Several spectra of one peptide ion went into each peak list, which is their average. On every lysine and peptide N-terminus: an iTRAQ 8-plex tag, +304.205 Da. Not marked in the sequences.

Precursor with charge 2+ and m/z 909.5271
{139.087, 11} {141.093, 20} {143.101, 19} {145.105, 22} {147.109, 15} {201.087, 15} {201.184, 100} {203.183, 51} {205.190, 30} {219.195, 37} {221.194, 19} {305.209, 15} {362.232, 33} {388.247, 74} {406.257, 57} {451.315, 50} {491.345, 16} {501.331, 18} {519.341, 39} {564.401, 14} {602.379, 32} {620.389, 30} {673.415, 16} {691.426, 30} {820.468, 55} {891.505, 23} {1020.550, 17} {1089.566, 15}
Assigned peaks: 201.09 internal AE; 305.21 tag ion; 406.26 b1; 451.32 y1; 491.35 a2; 501.33 b2-H2O; 519.34 b2; 564.40 y2; 602.38 b3-H2O; 620.39 b3; 673.42 b4-H2O; 691.43 b4; 820.47 b5; 891.51 b6; 1020.55 b7; 1089.57 b8-H2O
Proposed sequence: TLTAEAESFLK
Reliability: 99%
Calculated monoisotopic mass: 1817.0396 Da | Share of listed intensity explained: 51% | Taxon: Arabidopsis thaliana

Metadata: Sample origin: Arabidopsis thaliana. The spectra were recorded with HCD fragmentation.